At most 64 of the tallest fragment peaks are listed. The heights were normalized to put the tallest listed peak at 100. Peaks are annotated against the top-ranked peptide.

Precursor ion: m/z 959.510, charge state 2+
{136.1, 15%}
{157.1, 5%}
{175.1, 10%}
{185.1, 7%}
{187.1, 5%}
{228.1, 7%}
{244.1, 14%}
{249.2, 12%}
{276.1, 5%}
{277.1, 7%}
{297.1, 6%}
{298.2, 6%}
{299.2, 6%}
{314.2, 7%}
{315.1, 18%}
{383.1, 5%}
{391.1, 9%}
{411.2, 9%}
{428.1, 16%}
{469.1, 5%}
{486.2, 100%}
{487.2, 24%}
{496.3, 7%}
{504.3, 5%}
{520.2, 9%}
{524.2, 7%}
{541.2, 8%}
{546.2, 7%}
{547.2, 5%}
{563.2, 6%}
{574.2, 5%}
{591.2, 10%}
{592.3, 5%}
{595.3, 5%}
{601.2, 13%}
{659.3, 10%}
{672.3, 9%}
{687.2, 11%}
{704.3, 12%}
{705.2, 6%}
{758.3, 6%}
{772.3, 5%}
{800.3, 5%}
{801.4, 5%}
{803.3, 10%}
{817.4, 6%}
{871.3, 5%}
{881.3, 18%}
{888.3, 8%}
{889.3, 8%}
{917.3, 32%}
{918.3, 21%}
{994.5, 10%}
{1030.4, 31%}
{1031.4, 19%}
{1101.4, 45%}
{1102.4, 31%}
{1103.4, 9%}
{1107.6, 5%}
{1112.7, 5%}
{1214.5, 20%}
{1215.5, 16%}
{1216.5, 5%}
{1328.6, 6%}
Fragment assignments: 157.1 [y1-H2O], 175.1 [y1], 249.2 [a2], 276.1 [y2], 277.1 [b2], 391.1 [b3], 469.1 [y4-NH3], 486.2 [y4], 487.2 [y4 isotope], 520.2 [b4], 563.2 [a5], 574.2 [b5-NH3], 591.2 [b5], 592.3 [b5 isotope], 601.2 [y5], 672.3 [y6], 687.2 [b6-NH3], 704.3 [b6], 705.2 [b6 isotope], 800.3 [b7-NH3], 803.3 [y7], 817.4 [b7], 871.3 [b8-NH3], 888.3 [b8], 917.3 [y8], 918.3 [y8 isotope], 1030.4 [y9], 1031.4 [y9 isotope], 1101.4 [y10], 1102.4 [y10 isotope], 1214.5 [y11], 1215.5 [y11 isotope]
Best match: YLNEALLAINMADPITR
Assignment confidence: 0.99
Modified residues: none | Formula: C85H140N22O26S | Backbone bonds with an ion: 14 of 16 | Protein match: Enhancer of mRNA-decapping protein 4 homolog (Ge-1, Q9VKK1) | Precursor neutral mass: 1917.005 Da | Order taken from the database: Y1-L2, P14-I15

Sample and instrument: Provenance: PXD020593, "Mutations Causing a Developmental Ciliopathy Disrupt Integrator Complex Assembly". Species in the dataset: Drosophila melanogaster and Homo sapiens. The proteins underwent trypsin digestion. Acquired on Orbitrap Fusion. MS2 resolution: low (0.5 m/z tolerance).